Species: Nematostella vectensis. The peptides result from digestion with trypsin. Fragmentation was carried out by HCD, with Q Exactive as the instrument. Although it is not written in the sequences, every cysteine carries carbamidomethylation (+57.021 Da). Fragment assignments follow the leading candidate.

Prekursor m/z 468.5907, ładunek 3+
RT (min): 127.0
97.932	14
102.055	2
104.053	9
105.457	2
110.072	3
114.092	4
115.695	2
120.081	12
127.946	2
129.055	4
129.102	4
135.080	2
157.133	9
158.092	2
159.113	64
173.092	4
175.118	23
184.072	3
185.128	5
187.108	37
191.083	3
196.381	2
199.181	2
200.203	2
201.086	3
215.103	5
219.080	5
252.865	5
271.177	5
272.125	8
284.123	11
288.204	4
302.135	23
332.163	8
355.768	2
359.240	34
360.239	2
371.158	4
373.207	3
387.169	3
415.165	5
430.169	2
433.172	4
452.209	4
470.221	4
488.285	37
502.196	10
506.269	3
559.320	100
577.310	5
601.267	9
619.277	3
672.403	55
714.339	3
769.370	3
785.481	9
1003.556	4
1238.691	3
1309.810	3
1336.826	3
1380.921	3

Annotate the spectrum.
559.32 is y5; 159.11 is a2; 672.40 is y6; 187.11 is b2; 488.29 is y4; 359.24 is y3; 302.14 is b3; 175.12 is y1; 284.12 is b3-H2O; 104.05 is immonium M; 601.27 is b6-H2O; 157.13 is int. LA-CO; 785.48 is y7; 332.16 is int. SMI; 272.13 is int. AEA; 219.08 is int. SM; 185.13 is int. LA; 215.10 is int. VD; 271.18 is y2-NH3; 1003.56 is y9; 433.17 is int. DVSM; 288.20 is y2; 470.22 is b5-H2O; 173.09 is int. AE-CO; 619.28 is b6; 191.08 is int. SM-CO; 201.09 is int. AE; 158.09 is y1-NH3; 102.06 is immonium E

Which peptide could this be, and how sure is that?
SVDVSMILAEAIR [99%]

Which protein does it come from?
ribose-phosphate diphosphokinase (NEMVEDRAFT_v1g180130, A7RNC7), residues 289 to 301.

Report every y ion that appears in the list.
y1, y2, y3, y4, y5, y6, y7 and y9.

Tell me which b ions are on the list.
b2, b3 and b6.

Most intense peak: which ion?
Assignment for m/z 559.320: y5, i.e. the last 5 residues (AEAIR), charge 1+.